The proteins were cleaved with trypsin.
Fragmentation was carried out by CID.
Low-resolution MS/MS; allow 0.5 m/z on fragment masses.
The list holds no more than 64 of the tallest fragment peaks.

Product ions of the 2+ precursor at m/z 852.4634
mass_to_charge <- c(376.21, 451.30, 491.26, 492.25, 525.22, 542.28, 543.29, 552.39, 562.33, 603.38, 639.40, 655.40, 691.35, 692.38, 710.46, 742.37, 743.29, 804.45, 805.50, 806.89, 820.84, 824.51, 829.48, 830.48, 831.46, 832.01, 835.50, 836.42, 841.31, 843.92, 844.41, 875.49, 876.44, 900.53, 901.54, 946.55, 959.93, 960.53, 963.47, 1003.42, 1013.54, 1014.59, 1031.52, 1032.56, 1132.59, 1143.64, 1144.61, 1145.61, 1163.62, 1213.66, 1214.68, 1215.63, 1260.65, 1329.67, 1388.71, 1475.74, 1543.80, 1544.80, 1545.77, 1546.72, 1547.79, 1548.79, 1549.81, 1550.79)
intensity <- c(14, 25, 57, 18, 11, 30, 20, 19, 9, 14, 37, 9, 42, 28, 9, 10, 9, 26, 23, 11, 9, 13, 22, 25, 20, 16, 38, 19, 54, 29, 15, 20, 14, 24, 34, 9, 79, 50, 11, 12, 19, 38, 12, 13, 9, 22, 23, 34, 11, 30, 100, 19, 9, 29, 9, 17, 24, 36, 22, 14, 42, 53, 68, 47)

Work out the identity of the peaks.
542.28 [y5+] | 655.40 [y6+] | 742.37 [y7+] | 829.48 [y8+] | 900.53 [y9+] | 1013.54 [y10+] | 1213.66 [y12+] | 376.21 [b1+] | 491.26 [b2+] | 562.33 [b3+] | 691.35 [b4+] | 804.45 [b5+] | 875.49 [b6+] | 1031.52 [b8-H2O+] | 1144.61 [b9-H2O+] | 492.25 [b2+ isotope] | 876.44 [b6+ isotope]

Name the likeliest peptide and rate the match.
[TMTpro]-ADAEIASSLPAAQR (very high)

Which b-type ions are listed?
b1, b2, b3, b4, b5 and b6.

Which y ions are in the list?
y5, y6, y7, y8, y9, y10 and y12.

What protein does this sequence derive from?
Transmembrane protein 131-like (TMEM131L, A2VDJ0), residues 1270 to 1283.